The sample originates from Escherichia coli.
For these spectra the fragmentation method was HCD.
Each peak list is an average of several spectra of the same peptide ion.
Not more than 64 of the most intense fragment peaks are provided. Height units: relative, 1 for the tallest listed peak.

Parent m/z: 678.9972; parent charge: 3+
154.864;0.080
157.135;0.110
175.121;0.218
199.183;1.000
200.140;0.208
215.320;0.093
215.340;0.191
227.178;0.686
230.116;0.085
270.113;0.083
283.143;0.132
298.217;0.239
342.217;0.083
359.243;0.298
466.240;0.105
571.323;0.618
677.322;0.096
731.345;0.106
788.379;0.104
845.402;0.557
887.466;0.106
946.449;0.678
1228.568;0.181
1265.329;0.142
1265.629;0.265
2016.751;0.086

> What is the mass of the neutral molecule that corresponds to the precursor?
First m/z − 1.00728, then × 3: 2033.970 Da.

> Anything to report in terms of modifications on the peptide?
Yes. On the peptide: oxidation on M7 and carbamidomethylation on C14.

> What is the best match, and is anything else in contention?
#1 ILALCQM[+15.9949]SNVTGGC[+57.0215]PDLAR | 0.99

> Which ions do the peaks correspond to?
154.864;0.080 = ?
157.135;0.110 = ?
175.121;0.218 = y1
199.183;1.000 = a2
200.140;0.208 = ?
215.320;0.093 = ?
215.340;0.191 = ?
227.178;0.686 = b2
230.116;0.085 = ?
270.113;0.083 = ?
283.143;0.132 = ?
298.217;0.239 = b3
342.217;0.083 = y3-NH3
359.243;0.298 = y3
466.240;0.105 = ?
571.323;0.618 = y5
677.322;0.096 = ?
731.345;0.106 = ?
788.379;0.104 = y7
845.402;0.557 = y8
887.466;0.106 = ?
946.449;0.678 = y9
1228.568;0.181 = ?
1265.329;0.142 = ?
1265.629;0.265 = ?
2016.751;0.086 = ?

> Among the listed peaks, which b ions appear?
b2 and b3.

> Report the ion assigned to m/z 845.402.
The peak at m/z 845.402 is y8: the last 8 residues (GGCPDLAR), charge 1+.

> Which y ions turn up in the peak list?
y1, y3, y5, y7, y8 and y9.

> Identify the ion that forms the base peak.
m/z 199.183 is labelled a2, which refers to the first 2 residues (IL), charge 1+, minus CO.